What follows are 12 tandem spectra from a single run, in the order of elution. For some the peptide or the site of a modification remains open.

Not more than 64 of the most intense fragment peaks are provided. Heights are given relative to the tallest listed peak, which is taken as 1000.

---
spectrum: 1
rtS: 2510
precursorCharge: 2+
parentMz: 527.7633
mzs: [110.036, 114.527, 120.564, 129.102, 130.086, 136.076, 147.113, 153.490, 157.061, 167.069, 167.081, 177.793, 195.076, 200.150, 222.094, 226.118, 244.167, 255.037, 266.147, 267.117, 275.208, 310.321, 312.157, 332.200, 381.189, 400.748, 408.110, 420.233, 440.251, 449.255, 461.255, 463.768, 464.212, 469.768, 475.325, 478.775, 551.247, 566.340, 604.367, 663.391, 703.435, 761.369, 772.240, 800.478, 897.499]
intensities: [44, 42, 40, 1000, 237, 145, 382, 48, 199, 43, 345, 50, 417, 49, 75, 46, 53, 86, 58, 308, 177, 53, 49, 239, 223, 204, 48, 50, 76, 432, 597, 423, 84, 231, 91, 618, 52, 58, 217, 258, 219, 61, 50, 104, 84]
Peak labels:
y1-H2O 129.102
precursor-H3PO4(2+) 478.775
y1 147.113
y1-NH3 130.086
y6 703.435
y5 604.367
y7(2+) 400.748
b2-H3PO4 157.061
y2 275.208
y4 475.325
b2 255.037
Putative peptide: SS(ph)PVESLKK
Chance of being right: 60%
Other contenders: S(ph)SPVESLKK, probability 40%
The doubt is over which residue is modified.
Neutral mass: 1053.512 Da

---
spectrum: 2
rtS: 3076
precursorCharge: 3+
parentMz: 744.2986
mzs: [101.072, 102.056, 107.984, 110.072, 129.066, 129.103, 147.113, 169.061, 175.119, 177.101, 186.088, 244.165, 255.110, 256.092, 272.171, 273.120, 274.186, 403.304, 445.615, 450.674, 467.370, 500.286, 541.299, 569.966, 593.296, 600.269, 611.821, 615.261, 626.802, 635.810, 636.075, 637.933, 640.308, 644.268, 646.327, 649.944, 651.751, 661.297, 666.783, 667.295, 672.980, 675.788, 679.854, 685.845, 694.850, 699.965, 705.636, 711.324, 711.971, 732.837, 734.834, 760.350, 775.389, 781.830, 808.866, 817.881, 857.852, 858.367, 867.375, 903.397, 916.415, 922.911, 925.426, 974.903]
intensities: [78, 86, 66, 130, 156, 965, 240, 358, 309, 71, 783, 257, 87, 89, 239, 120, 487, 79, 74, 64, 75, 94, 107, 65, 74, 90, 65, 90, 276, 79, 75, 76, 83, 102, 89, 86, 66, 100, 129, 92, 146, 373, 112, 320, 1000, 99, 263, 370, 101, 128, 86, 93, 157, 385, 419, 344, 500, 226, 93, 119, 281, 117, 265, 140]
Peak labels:
b2 186.088
y2 274.186
y13(2+) 781.830
y11(2+) 675.788
b2-NH3 169.061
y1 175.119
y11-H3PO4(2+) 626.802
y7 775.389
immonium H 110.072
y11-H2O(2+) 666.783
y13-H3PO4(2+) 732.837
b3 273.120
y4 500.286
b3-NH3 256.092
b3-H2O 255.110
immonium E 102.056
immonium Q 101.072
Putative peptide: GQSQTS(ph)PDHRS(ph)DTSSPEVR
Chance of being right: 80%
Other contenders: GQSQT(ph)SPDHRS(ph)DTSSPEVR, probability 5%
The doubt is over which residue is modified.
Neutral mass: 2229.874 Da

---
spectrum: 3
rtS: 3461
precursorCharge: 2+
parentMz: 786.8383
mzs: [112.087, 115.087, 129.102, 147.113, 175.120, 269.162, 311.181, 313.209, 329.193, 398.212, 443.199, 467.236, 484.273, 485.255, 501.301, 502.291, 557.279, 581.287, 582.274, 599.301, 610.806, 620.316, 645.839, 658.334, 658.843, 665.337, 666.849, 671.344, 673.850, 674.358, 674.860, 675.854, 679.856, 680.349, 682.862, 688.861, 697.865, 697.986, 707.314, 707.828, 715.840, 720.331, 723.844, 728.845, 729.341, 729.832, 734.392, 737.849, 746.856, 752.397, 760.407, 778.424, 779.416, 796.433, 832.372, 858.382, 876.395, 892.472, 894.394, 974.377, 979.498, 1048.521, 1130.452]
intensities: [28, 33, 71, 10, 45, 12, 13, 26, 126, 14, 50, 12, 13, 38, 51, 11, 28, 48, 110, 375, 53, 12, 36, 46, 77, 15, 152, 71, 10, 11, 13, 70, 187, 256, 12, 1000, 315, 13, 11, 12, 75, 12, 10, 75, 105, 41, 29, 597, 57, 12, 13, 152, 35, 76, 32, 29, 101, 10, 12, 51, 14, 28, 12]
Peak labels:
precursor-H3PO4(2+) 737.849
b5 599.301
y3 329.193
b5-NH3 582.274
y8-H3PO4 876.395
y8 974.377
internal RGND 443.199
b5-H2O 581.287
y1 175.120
immonium R-NH3 112.087
b2 313.209
b9-H3PO4 979.498
y4-H3PO4 398.212
y3-H2O 311.181
b4 484.273
b8-H3PO4 892.472
Putative peptide: RRGNDPLT(ph)SS(ph)PGR
Chance of being right: 60%
Other contenders: RRGNDPLTS(ph)S(ph)PGR, probability 35%
The doubt is over which residue is modified.
Neutral mass: 1571.662 Da

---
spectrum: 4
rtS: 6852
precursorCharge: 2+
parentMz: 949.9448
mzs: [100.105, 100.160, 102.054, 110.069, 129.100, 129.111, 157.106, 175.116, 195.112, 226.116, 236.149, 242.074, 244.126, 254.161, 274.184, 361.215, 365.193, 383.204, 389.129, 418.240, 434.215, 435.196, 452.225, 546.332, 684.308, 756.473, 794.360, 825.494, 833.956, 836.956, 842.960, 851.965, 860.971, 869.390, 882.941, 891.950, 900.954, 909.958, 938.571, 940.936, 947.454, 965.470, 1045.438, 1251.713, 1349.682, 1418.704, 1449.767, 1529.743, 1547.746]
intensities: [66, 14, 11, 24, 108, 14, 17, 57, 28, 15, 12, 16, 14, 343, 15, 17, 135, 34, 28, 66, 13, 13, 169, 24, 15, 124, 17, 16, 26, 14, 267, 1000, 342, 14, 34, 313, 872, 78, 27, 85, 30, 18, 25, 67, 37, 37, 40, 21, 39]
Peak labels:
precursor-H3PO4(2+) 900.954
b2 254.161
b4-H3PO4 452.225
b3-H2O 365.193
y7 756.473
precursor-H2O(2+) 940.936
y12-H3PO4 1251.713
y4 418.240
y1 175.116
y14-H3PO4 1547.746
y12 1349.682
y13-H3PO4 1418.704
b3 383.204
y9-H3PO4 938.571
b9-H3PO4 1045.438
y5 546.332
y3 361.215
y8-H3PO4 825.494
y2 274.184
b2-H2O 236.149
immonium E 102.054
Putative peptide: RPES(ph)PSEIS(ph)PIKGSVR
Chance of being right: 98%
Modified residues: phosphorylation on S4 and phosphorylation on S9 | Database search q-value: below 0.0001 | Neutral mass: 1897.875 Da

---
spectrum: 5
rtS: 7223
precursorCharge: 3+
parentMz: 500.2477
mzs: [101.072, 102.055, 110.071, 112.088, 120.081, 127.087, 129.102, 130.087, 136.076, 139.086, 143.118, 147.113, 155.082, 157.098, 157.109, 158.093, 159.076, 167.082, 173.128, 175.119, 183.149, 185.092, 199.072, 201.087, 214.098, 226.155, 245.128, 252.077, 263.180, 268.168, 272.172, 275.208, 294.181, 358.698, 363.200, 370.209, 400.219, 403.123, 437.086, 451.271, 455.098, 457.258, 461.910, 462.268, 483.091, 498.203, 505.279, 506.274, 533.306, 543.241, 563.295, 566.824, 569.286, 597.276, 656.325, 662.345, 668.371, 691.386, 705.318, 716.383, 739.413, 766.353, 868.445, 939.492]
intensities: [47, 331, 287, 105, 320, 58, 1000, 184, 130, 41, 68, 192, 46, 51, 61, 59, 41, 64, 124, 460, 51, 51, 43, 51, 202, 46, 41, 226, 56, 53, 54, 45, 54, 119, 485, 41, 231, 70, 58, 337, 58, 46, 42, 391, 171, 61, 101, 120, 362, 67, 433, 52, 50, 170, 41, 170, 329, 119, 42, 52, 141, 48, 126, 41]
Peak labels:
y3 363.200
y1 175.119
b11-H3PO4(2+) 563.295
y4 462.268
y5 533.306
immonium E 102.055
b6-H3PO4 668.371
y6 662.345
b7-H3PO4 739.413
b8-H3PO4 868.445
immonium R-NH3 112.088
y1-H2O 157.109
y1-NH3 158.093
b2-NH3(2+) 127.087
b6 766.353
b7-H3PO4(2+) 370.209
b9-H3PO4 939.492
Putative peptide: RLLS(ph)TDAEAVSTR
Chance of being right: 65%
Other contenders: RLLST(ph)DAEAVSTR, probability 35%
The doubt is over which residue is modified.
Neutral mass: 1497.721 Da

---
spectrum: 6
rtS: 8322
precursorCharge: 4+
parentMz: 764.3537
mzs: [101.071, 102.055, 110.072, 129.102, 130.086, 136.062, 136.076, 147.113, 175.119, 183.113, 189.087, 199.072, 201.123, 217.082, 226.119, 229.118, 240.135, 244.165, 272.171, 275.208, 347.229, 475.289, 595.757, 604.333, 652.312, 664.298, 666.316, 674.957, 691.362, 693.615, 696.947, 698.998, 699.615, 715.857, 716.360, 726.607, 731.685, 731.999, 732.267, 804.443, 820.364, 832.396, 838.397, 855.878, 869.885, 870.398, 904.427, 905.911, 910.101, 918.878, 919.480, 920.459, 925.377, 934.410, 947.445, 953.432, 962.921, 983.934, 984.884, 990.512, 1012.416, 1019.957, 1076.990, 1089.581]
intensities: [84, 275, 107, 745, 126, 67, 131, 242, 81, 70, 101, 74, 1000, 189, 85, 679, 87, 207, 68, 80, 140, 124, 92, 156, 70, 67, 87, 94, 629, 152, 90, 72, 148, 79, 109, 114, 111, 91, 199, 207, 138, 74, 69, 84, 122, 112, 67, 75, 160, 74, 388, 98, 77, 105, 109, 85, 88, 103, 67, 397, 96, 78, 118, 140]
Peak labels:
a2 201.123
y1-H2O 129.102
b2 229.118
y6 691.362
y9 990.512
y8 919.480
immonium E 102.055
y1 147.113
y7 804.443
internal ES 217.082
y5 604.333
y3 347.229
y10 1089.581
y1-NH3 130.086
y4 475.289
b21-H3PO4(2+) 1076.990
immonium H 110.072
internal ES-CO 189.087
immonium Q 101.071
internal ES-H2O 199.072
Putative peptide: VESEES(ph)GDEEGKKHSSGIVADLSEQSLK
Chance of being right: 25%
Other contenders: VES(ph)EESGDEEGKKHSSGIVADLSEQSLK, probability 25%; VESEESGDEEGKKHSS(ph)GIVADLSEQSLK, probability 20%; VESEESGDEEGKKHS(ph)SGIVADLSEQSLK, probability 15%
The doubt is over which residue is modified.
Neutral mass: 3053.386 Da

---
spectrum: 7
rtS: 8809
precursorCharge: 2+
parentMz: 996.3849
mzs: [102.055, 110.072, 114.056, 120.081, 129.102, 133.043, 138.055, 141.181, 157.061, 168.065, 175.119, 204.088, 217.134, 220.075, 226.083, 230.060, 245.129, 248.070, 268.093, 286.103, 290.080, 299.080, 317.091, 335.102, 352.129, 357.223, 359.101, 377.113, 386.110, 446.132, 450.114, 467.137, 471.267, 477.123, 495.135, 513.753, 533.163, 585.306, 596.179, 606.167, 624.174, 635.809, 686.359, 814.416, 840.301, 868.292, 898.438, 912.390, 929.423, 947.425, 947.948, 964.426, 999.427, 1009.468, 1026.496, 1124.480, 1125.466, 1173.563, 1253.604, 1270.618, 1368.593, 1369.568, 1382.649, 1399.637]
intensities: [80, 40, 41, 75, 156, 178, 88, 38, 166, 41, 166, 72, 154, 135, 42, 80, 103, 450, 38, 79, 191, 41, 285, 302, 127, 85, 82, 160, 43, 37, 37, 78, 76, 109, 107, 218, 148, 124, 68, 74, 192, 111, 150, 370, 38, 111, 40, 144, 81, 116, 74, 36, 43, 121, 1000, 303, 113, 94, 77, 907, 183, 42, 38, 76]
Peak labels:
y10-H3PO4 1026.496
y12-H3PO4 1270.618
b2 248.070
y8-H3PO4 814.416
y10 1124.480
b3 335.102
b3-H2O 317.091
y10-H3PO4(2+) 513.753
b5 624.174
internal C(cam)E 290.080
y12 1368.593
a1 133.043
y1 175.119
internal SC(cam)E 377.113
internal PF-CO 217.134
y6-H3PO4 686.359
y8 912.390
a2 220.075
y5-H3PO4 585.306
b7 868.292
y12-H3PO4(2+) 635.809
b4-H2O 477.123
b4 495.135
internal PF 245.129
y11-H3PO4 1173.563
y3-H3PO4 357.223
internal SC(cam)E-H2O 359.101
b2-H2O 230.060
immonium E 102.055
a4 467.137
y4-H3PO4 471.267
immonium F 120.081
b5-H2O 606.167
a5 596.179
a7 840.301
Putative peptide: C(cam)SSC(cam)EPFPDGATNNLS(ph)R
Chance of being right: 99%
Modified residues: carbamidomethylation on C1, carbamidomethylation on C4 and phosphorylation on S16 | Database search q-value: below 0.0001 | Neutral mass: 1990.755 Da

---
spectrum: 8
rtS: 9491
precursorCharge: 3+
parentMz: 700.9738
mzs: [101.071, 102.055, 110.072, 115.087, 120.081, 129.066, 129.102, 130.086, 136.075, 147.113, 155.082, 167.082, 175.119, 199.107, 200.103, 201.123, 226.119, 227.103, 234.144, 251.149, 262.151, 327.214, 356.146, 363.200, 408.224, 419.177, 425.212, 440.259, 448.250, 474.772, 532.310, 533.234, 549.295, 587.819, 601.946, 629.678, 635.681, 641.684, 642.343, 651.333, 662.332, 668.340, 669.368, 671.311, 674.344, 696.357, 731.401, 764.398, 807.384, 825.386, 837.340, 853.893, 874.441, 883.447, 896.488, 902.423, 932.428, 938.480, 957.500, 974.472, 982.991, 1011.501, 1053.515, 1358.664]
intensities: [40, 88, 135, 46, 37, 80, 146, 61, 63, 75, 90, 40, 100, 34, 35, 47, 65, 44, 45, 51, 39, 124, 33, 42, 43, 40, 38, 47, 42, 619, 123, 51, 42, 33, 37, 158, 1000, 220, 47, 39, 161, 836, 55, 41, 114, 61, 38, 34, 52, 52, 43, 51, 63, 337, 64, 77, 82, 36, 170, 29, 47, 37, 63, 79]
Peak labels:
y1-H2O 129.102
immonium H 110.072
immonium E 102.055
y1 147.113
y9 1053.515
y1-NH3 130.086
y6 696.357
y7-H2O 807.384
y7 825.386
b10-H3PO4(2+) 533.234
b8-H3PO4 837.340
b8-H3PO4(2+) 419.177
immonium F 120.081
y8 938.480
Putative peptide: TKS(ph)HDDGNIDLESDSFLK
Chance of being right: 55%
Other contenders: T(ph)KSHDDGNIDLESDSFLK, probability 30%
The doubt is over which residue is modified.
Neutral mass: 2099.900 Da

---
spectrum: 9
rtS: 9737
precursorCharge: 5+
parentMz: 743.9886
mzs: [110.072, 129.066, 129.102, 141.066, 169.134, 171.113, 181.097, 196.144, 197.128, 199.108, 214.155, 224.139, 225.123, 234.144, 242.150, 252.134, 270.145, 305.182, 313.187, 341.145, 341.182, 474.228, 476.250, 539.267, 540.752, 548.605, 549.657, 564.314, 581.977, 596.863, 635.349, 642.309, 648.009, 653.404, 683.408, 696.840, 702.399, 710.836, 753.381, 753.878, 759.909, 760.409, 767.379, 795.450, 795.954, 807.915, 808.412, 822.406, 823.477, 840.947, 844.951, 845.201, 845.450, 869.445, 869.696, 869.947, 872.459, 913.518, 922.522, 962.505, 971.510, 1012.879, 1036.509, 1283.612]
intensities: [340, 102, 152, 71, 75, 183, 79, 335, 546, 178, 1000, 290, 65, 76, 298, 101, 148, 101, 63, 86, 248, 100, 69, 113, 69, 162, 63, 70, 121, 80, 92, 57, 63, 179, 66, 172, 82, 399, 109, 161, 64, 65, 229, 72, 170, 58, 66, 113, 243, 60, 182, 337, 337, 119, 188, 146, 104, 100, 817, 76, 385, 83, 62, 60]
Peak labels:
a2 214.155
y17-H3PO4(2+) 922.522
y17(2+) 971.510
immonium H 110.072
b2 242.150
b2-H2O 224.139
internal PDK 341.182
y15-H3PO4(2+) 823.477
internal VA 171.113
y12-H3PO4(2+) 653.404
internal PT 199.108
b15-H2O(2+) 753.878
y1-H2O 129.102
internal PTA 270.145
y15(3+) 581.977
b16-H2O(2+) 822.406
y15(2+) 872.459
y3 305.182
internal PTA-H2O 252.134
internal PQD 341.145
y11-H3PO4(2+) 596.863
internal PT-H2O 181.097
y17-H2O(2+) 962.505
y2 234.144
b6-H2O 564.314
y7-H3PO4 683.408
b2-NH3 225.123
y13(2+) isotope 760.409
y13(2+) 759.909
y17(3+) 648.009
Putative peptide: QLPTAAPDKTEVTGDHIPTPQDLPQRKPS(ph)LVASK
Chance of being right: 85%
Modified residues: phosphorylation on S29 | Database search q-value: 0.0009 | Neutral mass: 3714.907 Da

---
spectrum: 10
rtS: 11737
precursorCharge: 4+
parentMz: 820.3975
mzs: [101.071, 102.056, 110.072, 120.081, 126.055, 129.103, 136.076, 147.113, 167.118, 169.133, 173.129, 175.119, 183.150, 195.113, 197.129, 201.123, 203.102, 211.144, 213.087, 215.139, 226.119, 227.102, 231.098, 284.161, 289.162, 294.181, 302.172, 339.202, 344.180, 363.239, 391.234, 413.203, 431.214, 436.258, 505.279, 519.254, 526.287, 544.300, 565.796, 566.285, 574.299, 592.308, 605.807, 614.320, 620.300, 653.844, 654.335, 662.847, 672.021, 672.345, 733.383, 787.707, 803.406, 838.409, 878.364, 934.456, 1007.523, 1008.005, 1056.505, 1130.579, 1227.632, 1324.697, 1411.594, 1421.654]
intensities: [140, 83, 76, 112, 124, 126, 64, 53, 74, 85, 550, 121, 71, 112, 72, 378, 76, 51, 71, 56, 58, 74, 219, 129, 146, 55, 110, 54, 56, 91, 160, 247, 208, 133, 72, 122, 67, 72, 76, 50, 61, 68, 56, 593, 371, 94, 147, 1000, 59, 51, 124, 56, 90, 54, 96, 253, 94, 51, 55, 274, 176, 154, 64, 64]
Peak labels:
y12(2+) 662.847
y11(2+) 614.320
a2 173.129
b2 201.123
y5 620.300
y10 1130.579
y8 934.456
b4-H2O 413.203
internal TE 231.098
b4 431.214
y11 1227.632
internal PPPV 391.234
y12 1324.697
y12-NH3(2+) 654.335
y2 289.162
immonium Q 101.071
internal PPLQ 436.258
b3-H2O 284.161
y6 733.383
y4 519.254
y1 175.119
immonium F 120.081
internal PP 195.113
b3 302.172
y12-H2O(2+) 653.844
internal PV-CO 169.133
immonium E 102.056
internal TT 203.102
y10(2+) 565.796
internal PP-CO 167.118
internal PPPVN 505.279
b5 544.300
internal PV 197.129
internal PL-CO 183.150
internal TE-H2O 213.087
internal PPPVNS 592.308
b5-H2O 526.287
b13-H3PO4 1421.654
internal QP 226.119
y11-NH3(2+) 605.807
internal LTE 344.180
internal LT 215.139
internal PPV 294.181
internal PLQ 339.202
internal PL 211.144
Putative peptide: SLTEISTDFDRSS(ph)PPLQPPPVNSLTTENR
Chance of being right: 60%
Other contenders: SLTEISTDFDRS(ph)SPPLQPPPVNSLTTENR, probability 20%; SLTEIS(ph)TDFDRSSPPLQPPPVNSLTTENR, probability 10%; SLTEIST(ph)DFDRSSPPLQPPPVNSLTTENR, probability 10%
The doubt is over which residue is modified.
Neutral mass: 3277.561 Da

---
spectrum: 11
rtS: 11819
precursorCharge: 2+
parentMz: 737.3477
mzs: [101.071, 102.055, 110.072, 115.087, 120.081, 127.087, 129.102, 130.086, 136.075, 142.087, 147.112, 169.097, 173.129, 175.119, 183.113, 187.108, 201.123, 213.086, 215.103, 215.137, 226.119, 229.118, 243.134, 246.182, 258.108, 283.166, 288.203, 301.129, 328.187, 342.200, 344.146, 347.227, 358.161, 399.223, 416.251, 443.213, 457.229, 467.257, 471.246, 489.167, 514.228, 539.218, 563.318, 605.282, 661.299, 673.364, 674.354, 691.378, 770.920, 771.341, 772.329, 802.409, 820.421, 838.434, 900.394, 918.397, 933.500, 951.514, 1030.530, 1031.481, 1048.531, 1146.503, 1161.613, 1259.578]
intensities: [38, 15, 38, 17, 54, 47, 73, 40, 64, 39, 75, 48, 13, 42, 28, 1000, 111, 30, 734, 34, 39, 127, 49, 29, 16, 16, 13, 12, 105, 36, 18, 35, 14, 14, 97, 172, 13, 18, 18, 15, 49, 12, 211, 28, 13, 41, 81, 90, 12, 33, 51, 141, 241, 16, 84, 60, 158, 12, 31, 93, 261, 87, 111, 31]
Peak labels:
a2 187.108
b2 215.103
y9-H3PO4 1048.531
y7-H3PO4 820.421
y5-H3PO4 563.318
b4 443.213
y8-H3PO4 933.500
internal LD 229.118
y10-H3PO4 1161.613
internal TV 201.123
b3 328.187
y4-H3PO4 416.251
y8 1031.481
y6-H3PO4 691.378
y9 1146.503
y7-H2O 900.394
y1 147.112
y1-H2O 129.102
y7 918.397
immonium F 120.081
y6-NH3 772.329
y4 514.228
internal IE 243.134
y1-NH3 130.086
immonium Q 101.071
internal LDI 342.200
y3 347.227
internal IE-CO 215.137
y6-H2O 771.341
y10 1259.578
y2 246.182
internal TV-H2O 183.113
internal LDIE 471.246
y8-H3PO4(2+) 467.257
internal EQ 258.108
immonium E 102.055
internal DIE 358.161
y5 661.299
internal TV-CO 173.129
Putative peptide: DVLDIEQFS(ph)TVK
Chance of being right: 95%
Modified residues: phosphorylation on S9 | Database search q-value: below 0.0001 | Neutral mass: 1472.681 Da

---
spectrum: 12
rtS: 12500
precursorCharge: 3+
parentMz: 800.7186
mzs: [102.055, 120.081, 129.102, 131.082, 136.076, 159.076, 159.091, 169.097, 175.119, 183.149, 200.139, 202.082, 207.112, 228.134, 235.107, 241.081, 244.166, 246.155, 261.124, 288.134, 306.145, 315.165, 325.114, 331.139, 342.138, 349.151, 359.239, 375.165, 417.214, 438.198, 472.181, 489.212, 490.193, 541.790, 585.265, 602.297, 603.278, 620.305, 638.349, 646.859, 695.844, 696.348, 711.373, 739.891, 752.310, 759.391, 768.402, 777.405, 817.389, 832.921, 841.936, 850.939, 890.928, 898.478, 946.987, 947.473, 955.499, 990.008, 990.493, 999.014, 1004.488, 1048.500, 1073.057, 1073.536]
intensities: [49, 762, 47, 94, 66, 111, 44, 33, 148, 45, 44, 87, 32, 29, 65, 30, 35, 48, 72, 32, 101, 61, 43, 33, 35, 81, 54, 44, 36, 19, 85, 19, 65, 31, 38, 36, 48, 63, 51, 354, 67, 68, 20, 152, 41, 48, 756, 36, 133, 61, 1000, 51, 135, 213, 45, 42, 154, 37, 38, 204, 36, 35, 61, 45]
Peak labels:
y15-H3PO4(2+) 841.936
immonium F 120.081
y14-H3PO4(2+) 768.402
y11-H3PO4(2+) 646.859
y16-H3PO4(2+) 898.478
y18-H3PO4(2+) 999.014
y17-H3PO4(2+) 955.499
y13-H3PO4(2+) 739.891
y1 175.119
y15(2+) 890.928
y14(2+) 817.389
b2 159.076
b3 306.145
a2 131.082
internal SN 202.082
internal FSN 349.151
y11(2+) isotope 696.348
y11(2+) 695.844
immonium Y 136.076
b5-NH3 490.193
internal FS 235.107
b6 620.305
internal SNL 315.165
y3 359.239
immonium E 102.055
b6-NH3 603.278
y2 246.155
b4-H2O 375.165
internal NL-CO 200.139
y16(2+) 947.473
b6-H2O 602.297
y17(2+) 1004.488
internal FSN-H2O 331.139
internal FS-CO 207.112
b3-H2O 288.134
y9-H3PO4(2+) 541.790
internal NL 228.134
y12-H3PO4(2+) 711.373
b5-H2O 489.212
Putative peptide: SAFSNLFGGEPLS(ph)YTRFSLAR
Chance of being right: 45%
Other contenders: SAFSNLFGGEPLSYTRFS(ph)LAR, probability 35%; SAFSNLFGGEPLSYT(ph)RFSLAR, probability 20%
The doubt is over which residue is modified.
Neutral mass: 2399.134 Da

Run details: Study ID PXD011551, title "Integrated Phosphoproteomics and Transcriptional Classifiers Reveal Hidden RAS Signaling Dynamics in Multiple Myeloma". Source organism: Homo sapiens. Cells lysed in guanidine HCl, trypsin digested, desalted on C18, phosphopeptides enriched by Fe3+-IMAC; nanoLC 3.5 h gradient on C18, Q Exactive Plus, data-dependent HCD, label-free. Recorded for this sample: health: multiple myeloma; strain: MM.1S; extract: phosphopeptide enrichment (Fe3+-IMAC). The enzyme used for digestion was trypsin. MS/MS on Q Exactive Plus, fragmentation by HCD.